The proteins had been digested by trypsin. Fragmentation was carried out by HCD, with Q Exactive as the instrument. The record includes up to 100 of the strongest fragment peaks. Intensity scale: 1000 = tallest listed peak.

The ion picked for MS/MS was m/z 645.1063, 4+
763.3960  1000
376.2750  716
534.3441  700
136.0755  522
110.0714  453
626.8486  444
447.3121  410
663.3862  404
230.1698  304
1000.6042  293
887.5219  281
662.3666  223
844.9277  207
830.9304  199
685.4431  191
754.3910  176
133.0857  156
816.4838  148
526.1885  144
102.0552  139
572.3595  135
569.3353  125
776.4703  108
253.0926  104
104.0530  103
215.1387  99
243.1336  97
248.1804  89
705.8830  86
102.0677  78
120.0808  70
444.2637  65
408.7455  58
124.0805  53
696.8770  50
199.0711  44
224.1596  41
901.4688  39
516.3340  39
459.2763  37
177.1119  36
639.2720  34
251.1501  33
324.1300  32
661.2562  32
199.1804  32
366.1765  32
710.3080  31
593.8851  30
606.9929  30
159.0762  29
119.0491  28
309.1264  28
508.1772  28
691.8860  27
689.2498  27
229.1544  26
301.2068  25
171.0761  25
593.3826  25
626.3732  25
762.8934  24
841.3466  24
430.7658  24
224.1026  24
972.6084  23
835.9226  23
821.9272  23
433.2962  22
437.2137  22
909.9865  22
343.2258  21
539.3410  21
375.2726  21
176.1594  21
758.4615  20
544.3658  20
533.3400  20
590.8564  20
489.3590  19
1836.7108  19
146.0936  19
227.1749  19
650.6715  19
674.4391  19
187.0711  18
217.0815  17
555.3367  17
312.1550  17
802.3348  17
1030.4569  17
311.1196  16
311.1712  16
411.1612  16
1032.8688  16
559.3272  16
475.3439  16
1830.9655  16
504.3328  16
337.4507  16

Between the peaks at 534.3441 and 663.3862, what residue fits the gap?
Gap 129.0421: glutamate (E), residue mass 129.0426.

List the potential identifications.
[TMT6plex]-AGTLIMALHDASDYLLESAK[TMT6plex] - very strong, 99%

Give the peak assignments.
763.40: b13^2 | 376.28: y1 | 534.34: y3 | 136.08: Imm-Y | 110.07: Imm-H | 626.85: b10^2 | 447.31: y2 | 663.39: y4 | 230.17: whole tag | 1000.60: b8 | 887.52: b7 | 662.37: b11^2 | 844.93: b14^2 | 685.44: b5 | 754.39: b13-18^2 | 816.48: b6 | 102.06: Imm-E | 572.36: b4 | 569.34: b9^2 | 776.47: y5 | 253.09: internal HD | 104.05: Imm-M | 215.14: internal TL | 243.13: internal LE | 705.88: b12^2 | 696.88: b12-18^2 | 199.07: internal ES-18 | 224.16: y2^2 | 901.47: b15^2 | 516.33: y3-18 | 459.28: b3 | 251.15: internal LH | 324.13: internal HDA | 199.18: internal LI-28 | 366.18: internal LHD | 159.08: internal GT | 301.21: b1 | 972.61: a8 | 835.92: b14-18^2 | 437.21: internal ALHD | 758.46: y5-18 | 544.37: a4 | 227.17: internal LI | 187.07: internal DA | 217.08: internal ES | 411.16: internal HDAS